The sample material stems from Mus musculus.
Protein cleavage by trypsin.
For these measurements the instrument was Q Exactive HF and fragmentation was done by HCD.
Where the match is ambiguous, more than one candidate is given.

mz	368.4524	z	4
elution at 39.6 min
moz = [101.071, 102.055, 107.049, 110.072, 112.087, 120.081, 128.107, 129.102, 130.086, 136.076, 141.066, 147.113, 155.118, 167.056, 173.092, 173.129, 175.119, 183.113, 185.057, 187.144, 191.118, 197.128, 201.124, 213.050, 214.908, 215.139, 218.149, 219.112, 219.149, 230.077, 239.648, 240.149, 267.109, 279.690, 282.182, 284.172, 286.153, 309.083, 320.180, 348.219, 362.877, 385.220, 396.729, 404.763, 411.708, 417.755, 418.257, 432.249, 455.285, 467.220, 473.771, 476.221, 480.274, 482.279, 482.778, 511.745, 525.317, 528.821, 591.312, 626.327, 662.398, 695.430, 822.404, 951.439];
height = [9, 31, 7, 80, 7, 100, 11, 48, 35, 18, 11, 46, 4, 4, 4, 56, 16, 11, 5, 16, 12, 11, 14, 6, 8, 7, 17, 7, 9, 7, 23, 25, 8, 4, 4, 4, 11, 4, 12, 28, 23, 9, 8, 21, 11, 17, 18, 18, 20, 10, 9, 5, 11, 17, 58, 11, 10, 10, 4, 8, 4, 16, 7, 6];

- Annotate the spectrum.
  147.11 y1 +K | 218.15 y2 +A | 279.69 y5(2+) +RLA | 695.43 y6 +H | 348.22 y6(2+) | 404.76 y7(2+) +I | 455.29 y8(2+) +T | 528.82 y9(2+) +F | 129.10 y1-18 | 130.09 y1-17 | 201.12 y2-17 | 110.07 immonium H | 112.09 immonium R-17 | 120.08 immonium F

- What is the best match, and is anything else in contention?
  1. ANDNFTIHRLAAK: high

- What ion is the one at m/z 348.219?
  Assignment for m/z 348.219: y6(2+), i.e. the last 6 residues (HRLAAK), charge 2+.

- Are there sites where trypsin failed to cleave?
  The peptide has 1, after R9.

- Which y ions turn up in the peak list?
  y1, y2, y5, y6, y7, y8 and y9.